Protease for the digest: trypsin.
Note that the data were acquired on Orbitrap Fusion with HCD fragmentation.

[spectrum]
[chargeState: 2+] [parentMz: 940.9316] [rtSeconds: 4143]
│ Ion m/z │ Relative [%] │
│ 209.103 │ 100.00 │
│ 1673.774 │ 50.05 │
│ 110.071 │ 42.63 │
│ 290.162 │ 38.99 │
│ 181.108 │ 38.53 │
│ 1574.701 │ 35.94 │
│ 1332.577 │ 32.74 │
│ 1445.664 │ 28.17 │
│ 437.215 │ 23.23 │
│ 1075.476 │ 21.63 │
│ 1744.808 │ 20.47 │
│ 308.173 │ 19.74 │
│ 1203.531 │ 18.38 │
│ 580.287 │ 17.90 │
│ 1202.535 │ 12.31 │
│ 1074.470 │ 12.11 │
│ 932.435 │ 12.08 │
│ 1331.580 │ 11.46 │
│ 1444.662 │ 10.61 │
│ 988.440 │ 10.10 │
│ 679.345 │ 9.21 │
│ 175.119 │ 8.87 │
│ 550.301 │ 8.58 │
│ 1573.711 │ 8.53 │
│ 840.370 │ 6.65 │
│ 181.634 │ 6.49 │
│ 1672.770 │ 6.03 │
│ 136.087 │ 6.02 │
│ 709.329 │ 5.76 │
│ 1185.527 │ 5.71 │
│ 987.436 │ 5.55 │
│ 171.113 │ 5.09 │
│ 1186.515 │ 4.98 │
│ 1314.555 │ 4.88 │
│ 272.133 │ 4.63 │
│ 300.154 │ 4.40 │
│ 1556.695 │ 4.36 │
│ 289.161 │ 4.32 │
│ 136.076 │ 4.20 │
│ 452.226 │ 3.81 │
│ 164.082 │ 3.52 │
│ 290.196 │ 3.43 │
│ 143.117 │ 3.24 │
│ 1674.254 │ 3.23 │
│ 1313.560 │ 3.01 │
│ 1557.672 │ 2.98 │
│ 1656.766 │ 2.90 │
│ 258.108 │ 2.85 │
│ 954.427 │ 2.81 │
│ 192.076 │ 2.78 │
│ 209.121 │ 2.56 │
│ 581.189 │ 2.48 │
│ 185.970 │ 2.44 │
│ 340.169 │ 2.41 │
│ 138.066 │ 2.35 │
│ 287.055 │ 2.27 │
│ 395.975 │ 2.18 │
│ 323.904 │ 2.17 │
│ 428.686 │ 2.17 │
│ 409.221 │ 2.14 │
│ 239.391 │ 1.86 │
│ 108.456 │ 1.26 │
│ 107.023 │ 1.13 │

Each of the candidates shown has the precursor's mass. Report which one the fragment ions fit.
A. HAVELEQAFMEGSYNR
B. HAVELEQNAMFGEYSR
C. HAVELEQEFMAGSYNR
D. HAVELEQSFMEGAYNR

Best fit: D

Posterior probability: 0.99
Marked peaks: immonium H = 110.07, immonium Y = 136.08, int AV-CO = 143.12, int AV = 171.11, y1 = 175.12, a2 = 181.11, b2 = 209.10, int EQ = 258.11, y2-NH3 = 272.13, y2 = 289.16, b3-H2O = 290.16, int AVE = 300.15, b3 = 308.17, a4 = 409.22, b4 = 437.22, y3 = 452.23, b5 = 550.30, y5 = 580.29, b6 = 679.35, y6 = 709.33, y7 = 840.37, p-NH3++ = 932.44, y8 = 987.44, y9 = 1074.47, y10 = 1202.54, y11-H2O = 1313.56, y11-NH3 = 1314.56, y11 = 1331.58, y12 = 1444.66, y13-NH3 = 1556.70, y13 = 1573.71, b14-H2O = 1574.70, y14 = 1672.77